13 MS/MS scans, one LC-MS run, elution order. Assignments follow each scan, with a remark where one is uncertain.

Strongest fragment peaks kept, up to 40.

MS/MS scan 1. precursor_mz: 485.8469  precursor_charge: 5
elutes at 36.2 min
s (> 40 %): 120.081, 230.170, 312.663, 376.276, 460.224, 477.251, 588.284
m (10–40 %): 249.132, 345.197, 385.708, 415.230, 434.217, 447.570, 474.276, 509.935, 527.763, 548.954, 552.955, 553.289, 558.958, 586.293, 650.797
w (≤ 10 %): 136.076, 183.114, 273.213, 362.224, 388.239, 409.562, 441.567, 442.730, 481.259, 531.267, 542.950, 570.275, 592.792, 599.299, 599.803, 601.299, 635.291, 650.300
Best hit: [TMT6plex]-DDQVFSM[Oxidation]NPPK[TMT6plex]YDK[TMT6plex] + a calcium ion in place of two protons (+37.947 Da) (site open)
Est. probability: 30%
Lower-ranked matches: another sequence or form (70%)
Neutral mass: 2424.198 Da
Annotated peaks: 120.081 -> immonium F; 136.076 -> immonium Y; 230.170 -> cleaved tag; 345.197 -> b1; 376.276 -> y1; 415.230 -> y6+++; 460.224 -> b2; 531.267 -> y9+++; 570.275 -> b3-H2O; 588.284 -> b3

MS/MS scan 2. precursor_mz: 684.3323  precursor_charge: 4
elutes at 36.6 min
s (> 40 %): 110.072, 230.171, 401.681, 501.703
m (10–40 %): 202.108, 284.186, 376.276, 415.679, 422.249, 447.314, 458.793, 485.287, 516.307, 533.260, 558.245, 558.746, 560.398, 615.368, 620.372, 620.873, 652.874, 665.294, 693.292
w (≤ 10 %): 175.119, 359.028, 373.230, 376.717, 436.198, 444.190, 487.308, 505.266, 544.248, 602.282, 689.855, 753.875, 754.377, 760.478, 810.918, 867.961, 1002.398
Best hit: no reliable match
Neutral mass: 2733.300 Da

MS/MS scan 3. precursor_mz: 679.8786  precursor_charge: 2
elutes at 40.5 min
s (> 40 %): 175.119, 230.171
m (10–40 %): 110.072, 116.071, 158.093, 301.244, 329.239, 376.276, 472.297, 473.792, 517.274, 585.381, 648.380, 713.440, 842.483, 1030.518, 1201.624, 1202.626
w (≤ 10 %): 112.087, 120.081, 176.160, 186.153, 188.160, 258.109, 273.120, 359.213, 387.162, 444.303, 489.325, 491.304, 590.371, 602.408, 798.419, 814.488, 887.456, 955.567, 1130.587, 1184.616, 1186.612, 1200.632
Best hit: [TMT6plex]-VE[Methyl]LQELNDR
Est. probability: 90%
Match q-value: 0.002
Neutral mass: 1357.743 Da
Annotated peaks: 112.087 -> immonium R-NH3; 158.093 -> y1-NH3; 175.119 -> y1; 230.171 -> cleaved tag; 258.109 -> int. QE; 273.120 -> y2-NH3; 301.244 -> a1; 329.239 -> b1; 387.162 -> y3-NH3; 444.303 -> a2; 472.297 -> b2; 517.274 -> y4; 585.381 -> b3; 713.440 -> b4; 814.488 -> a5; 842.483 -> b5; 887.456 -> y7; 955.567 -> b6; 1030.518 -> y8

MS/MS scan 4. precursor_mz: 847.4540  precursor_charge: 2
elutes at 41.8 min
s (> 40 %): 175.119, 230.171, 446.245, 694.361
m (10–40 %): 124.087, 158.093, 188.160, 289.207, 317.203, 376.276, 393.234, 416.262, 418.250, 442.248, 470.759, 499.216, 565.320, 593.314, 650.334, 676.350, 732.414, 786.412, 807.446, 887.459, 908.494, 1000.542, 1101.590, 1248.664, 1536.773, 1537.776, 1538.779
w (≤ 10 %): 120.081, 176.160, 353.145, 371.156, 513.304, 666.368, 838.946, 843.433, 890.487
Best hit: [TMT6plex]-SQ[Deamidated]FTITPGSEQIR
Est. probability: 99%
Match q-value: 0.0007
Neutral mass: 1692.893 Da
Annotated peaks: 120.081 -> immonium F; 158.093 -> y1-NH3; 175.119 -> y1; 230.171 -> cleaved tag; 289.207 -> a1; 317.203 -> b1; 371.156 -> int. PGSE; 416.262 -> y3; 418.250 -> a2; 446.245 -> b2; 499.216 -> int. PGSEQ; 565.320 -> a3; 593.314 -> b3; 666.368 -> a4; 676.350 -> b4-H2O; 694.361 -> b4; 786.412 -> y7; 807.446 -> b5; 838.946 -> precursor-NH3++; 887.459 -> y8; 890.487 -> b6-H2O; 908.494 -> b6; 1000.542 -> y9; 1101.590 -> y10; 1248.664 -> y11

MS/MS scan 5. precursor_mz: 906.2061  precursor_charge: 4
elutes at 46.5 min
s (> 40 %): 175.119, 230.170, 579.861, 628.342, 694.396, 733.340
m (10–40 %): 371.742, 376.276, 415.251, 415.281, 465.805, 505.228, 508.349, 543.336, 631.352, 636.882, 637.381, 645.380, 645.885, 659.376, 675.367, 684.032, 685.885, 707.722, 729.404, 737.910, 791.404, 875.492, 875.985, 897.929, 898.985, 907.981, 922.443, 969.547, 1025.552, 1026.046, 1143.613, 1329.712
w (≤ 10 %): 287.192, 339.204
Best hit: [TMT6plex]-C[Carbamidomethyl]DIDIRK[TMT6plex]DLYANNVM[Oxidation]SGGTTMYPGIADR via the M+1 peak
Est. probability: 80%
Lower-ranked matches: [TMT6plex]-C[Carbamidomethyl]DIDIRK[TMT6plex]DLYANNVMSGGTTM[Oxidation]YPGIADR via the M+1 peak (5%)
Too few site-determining ions to place the modification firmly.
Neutral mass: 3620.795 Da (M+1 peak)
Annotated peaks for the first candidate: 175.119 -> y1; 230.170 -> cleaved tag; 339.204 -> int. PGIA; 505.228 -> b2; 628.342 -> y6; 684.032 -> b13+++; 733.340 -> b4; 737.910 -> b8++; 791.404 -> y7; 875.985 -> b10++; 922.443 -> y8; 1025.552 -> b13++; 1026.046 -> b13++ 13C

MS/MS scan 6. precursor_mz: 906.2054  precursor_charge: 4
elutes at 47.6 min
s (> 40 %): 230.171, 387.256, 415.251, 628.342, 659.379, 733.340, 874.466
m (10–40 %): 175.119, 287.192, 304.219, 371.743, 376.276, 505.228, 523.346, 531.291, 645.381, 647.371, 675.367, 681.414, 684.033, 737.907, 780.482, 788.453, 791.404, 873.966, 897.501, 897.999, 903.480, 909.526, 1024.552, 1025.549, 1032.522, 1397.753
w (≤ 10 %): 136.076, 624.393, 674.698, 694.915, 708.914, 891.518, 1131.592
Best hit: [TMT6plex]-C[Carbamidomethyl]DIDIRK[TMT6plex]DLYANNVM[Oxidation]SGGTTMYPGIADR via the M+1 peak
Est. probability: 45%
Lower-ranked matches: [TMT6plex]-C[Carbamidomethyl]DIDIRK[TMT6plex]DLYANNVMSGGTTM[Oxidation]YPGIADR via the M+1 peak (45%)
Too few site-determining ions to place the modification firmly.
Neutral mass: 3620.792 Da (M+1 peak)
Annotated peaks for the first candidate: 136.076 -> immonium Y; 175.119 -> y1; 230.171 -> cleaved tag; 505.228 -> b2; 531.291 -> y5; 628.342 -> y6; 684.033 -> b13+++; 733.340 -> b4; 737.907 -> b8++; 791.404 -> y7; 1025.549 -> b13++

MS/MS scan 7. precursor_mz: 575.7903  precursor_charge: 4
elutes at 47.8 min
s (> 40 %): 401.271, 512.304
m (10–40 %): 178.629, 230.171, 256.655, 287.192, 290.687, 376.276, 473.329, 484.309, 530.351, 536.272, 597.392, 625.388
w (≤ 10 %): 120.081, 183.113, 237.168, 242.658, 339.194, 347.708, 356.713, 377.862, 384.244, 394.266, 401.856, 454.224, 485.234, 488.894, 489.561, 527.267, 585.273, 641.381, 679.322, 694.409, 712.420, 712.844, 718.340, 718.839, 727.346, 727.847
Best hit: [TMT6plex]-GPQISAPSM[Oxidation]DFNLEGPK[TMT6plex] plus a calcium ion in place of two protons (+37.947 Da), site not determined
Est. probability: 80%
Lower-ranked matches: [TMT6plex]-GPQISAP[Oxidation]SMDFNLEGPK[TMT6plex] + a calcium ion in place of two protons (+37.947 Da) (site open) (10%)
Too few site-determining ions to place the modification firmly.
Neutral mass: 2299.132 Da
Annotated peaks for the first candidate: 120.081 -> immonium F; 230.171 -> cleaved tag; 237.168 -> y2++; 287.192 -> b1; 376.276 -> y1; 384.244 -> b2; 454.224 -> y6-NH3++; 473.329 -> y2; 484.309 -> a3; 512.304 -> b3; 527.267 -> y7-H2O++; 530.351 -> y3; 536.272 -> y7++; 585.273 -> y8-NH3++; 597.392 -> a4; 625.388 -> b4; 694.409 -> b5-H2O; 712.420 -> b5

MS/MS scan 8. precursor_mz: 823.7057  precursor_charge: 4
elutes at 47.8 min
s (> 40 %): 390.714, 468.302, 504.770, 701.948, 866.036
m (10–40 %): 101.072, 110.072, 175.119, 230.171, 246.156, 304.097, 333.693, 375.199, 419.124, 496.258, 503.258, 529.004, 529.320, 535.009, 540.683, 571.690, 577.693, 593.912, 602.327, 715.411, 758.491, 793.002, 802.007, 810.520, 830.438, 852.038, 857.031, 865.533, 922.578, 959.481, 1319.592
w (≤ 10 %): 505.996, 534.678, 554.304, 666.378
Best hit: no confident match
Neutral mass: 3290.794 Da

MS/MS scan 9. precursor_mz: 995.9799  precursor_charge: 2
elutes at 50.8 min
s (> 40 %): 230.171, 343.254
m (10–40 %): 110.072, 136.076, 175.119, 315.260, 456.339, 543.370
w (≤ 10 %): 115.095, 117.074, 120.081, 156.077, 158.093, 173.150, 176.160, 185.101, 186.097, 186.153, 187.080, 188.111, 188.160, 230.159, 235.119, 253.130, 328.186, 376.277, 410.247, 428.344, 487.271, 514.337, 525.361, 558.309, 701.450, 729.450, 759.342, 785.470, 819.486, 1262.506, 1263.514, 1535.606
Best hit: [TMT6plex]-LISWYD[Dehydrated]NEYGYSNR
Est. probability: 30%
Lower-ranked matches: [TMT6plex]-LISWYDNE[Dehydrated]YGYSNR (5%); another sequence or form (65%)
Too few site-determining ions to place the modification firmly.
Neutral mass: 1989.945 Da
Annotated peaks for the first candidate: 136.076 -> immonium Y; 158.093 -> y1-NH3; 175.119 -> y1; 230.171 -> cleaved tag; 315.260 -> a1; 343.254 -> b1; 428.344 -> a2; 456.339 -> b2; 525.361 -> b3-H2O; 543.370 -> b3; 701.450 -> a4; 729.450 -> b4; 759.342 -> y6; 1262.506 -> y10; 1263.514 -> y10 13C; 1535.606 -> y12

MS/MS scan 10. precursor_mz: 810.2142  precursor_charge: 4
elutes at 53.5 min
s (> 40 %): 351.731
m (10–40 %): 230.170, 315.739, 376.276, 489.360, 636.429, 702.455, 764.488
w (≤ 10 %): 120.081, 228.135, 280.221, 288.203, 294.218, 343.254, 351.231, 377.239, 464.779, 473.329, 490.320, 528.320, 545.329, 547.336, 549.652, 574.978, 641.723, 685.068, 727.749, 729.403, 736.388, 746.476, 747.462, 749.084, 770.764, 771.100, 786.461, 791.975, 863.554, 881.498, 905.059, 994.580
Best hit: [TMT6plex]-K[TMT6plex]DPEM[Oxidation]VK[TMT6plex]DIINEEEVQFLK[TMT6plex] via the M+1 peak
Est. probability: 95%
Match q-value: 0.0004
Neutral mass: 3236.828 Da (M+1 peak)
Annotated peaks: 120.081 -> immonium F; 228.135 -> int. IN; 230.170 -> cleaved tag; 294.218 -> b1++; 351.731 -> b2++; 376.276 -> y1; 464.779 -> b4++; 489.360 -> y2; 549.652 -> b8+++; 636.429 -> y3; 702.455 -> b2; 746.476 -> y4-H2O; 747.462 -> y4-NH3; 749.084 -> b13+++; 764.488 -> y4; 863.554 -> y5

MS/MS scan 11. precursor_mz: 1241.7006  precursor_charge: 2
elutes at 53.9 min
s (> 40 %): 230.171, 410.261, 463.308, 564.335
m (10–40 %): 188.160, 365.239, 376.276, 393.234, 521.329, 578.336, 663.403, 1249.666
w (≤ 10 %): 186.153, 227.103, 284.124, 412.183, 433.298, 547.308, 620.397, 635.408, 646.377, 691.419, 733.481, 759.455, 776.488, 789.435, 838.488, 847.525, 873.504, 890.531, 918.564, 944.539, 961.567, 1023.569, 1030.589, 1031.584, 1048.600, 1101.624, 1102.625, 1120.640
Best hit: [TMT6plex]-YRILN[Deamidated]ASAIPEGQFIDSK[TMT6plex] via the M+1 peak
Est. probability: 90%
Neutral mass: 2481.387 Da (M+1 peak)
Annotated peaks: 227.103 -> int. PE; 230.171 -> cleaved tag; 284.124 -> int. PEG; 365.239 -> a1; 376.276 -> y1; 393.234 -> b1; 412.183 -> int. PEGQ; 463.308 -> y2; 578.336 -> y3; 691.419 -> y4; 838.488 -> y5; 873.504 -> b5-NH3; 890.531 -> b5; 944.539 -> b6-NH3; 961.567 -> b6; 1023.569 -> y7; 1030.589 -> b7-H2O; 1031.584 -> b7-H2O 13C; 1048.600 -> b7; 1101.624 -> b8-H2O; 1102.625 -> b8-H2O 13C; 1249.666 -> y9

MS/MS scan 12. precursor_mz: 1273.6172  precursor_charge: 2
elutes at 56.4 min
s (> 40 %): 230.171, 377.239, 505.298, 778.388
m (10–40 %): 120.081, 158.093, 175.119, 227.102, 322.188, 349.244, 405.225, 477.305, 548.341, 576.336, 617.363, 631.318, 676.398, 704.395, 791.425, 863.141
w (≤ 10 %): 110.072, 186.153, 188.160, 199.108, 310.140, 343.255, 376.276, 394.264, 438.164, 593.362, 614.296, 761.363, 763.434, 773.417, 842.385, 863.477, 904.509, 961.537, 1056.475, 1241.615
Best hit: [TMT6plex]-FQAQSLGTTYVYDFPEM[Oxidation]FR via the M+1 peak
Est. probability: 80%
Lower-ranked matches: [TMT6plex]-FQAQSLGTTYVYDFP[Oxidation]EMFR via the M+1 peak (15%)
Too few site-determining ions to place the modification firmly.
Neutral mass: 2545.220 Da (M+1 peak)
Annotated peaks for the first candidate: 120.081 -> immonium F; 158.093 -> y1-NH3; 175.119 -> y1; 199.108 -> int. PE-CO; 227.102 -> int. PE; 230.171 -> cleaved tag; 322.188 -> y2; 349.244 -> a1; 377.239 -> b1; 405.225 -> y3-CH4SO; 477.305 -> a2; 505.298 -> b2; 548.341 -> a3; 576.336 -> b3; 631.318 -> y5-CH4SO; 676.398 -> a4; 704.395 -> b4; 763.434 -> a5; 773.417 -> b5-H2O; 778.388 -> y6-CH4SO; 791.425 -> b5; 842.385 -> y6; 904.509 -> b6; 961.537 -> b7; 1056.475 -> y8-CH4SO

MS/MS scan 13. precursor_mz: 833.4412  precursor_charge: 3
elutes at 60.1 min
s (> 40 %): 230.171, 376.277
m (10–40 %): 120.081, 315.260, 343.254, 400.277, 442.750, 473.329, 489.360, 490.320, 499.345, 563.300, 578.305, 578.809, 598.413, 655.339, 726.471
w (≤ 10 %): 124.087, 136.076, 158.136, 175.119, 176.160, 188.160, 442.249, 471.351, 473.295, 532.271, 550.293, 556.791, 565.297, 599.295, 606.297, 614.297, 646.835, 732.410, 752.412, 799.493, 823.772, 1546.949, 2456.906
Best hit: [TMT6plex]-IGVVQFSNDVFPEFYLK[TMT6plex] plus a calcium ion in place of two protons (+37.947 Da), site not determined
Est. probability: 90%
Neutral mass: 2497.302 Da
Annotated peaks: 120.081 -> immonium F; 136.076 -> immonium Y; 230.171 -> cleaved tag; 315.260 -> a1; 343.254 -> b1; 376.277 -> y1; 400.277 -> b2; 471.351 -> a3; 489.360 -> y2; 499.345 -> b3; 532.271 -> y6++; 598.413 -> b4; 655.339 -> y8++; 726.471 -> b5; 799.493 -> y4

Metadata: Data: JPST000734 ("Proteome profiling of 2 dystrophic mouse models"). The sample originates from Mus musculus. Experimental condition: strain: C57BL/6 background; material: tibialis anterior muscle; health: mixed: healthy and Duchenne muscular dystrophy models; time: 80 weeks of age; multiplexed genotypes: wild type, mdx, mdx52 (3 mice each); fraction: IEF fraction 44. The peptides come from proteins digested with trypsin. Tandem mass spectra were obtained on Q Exactive by means of HCD fragmentation.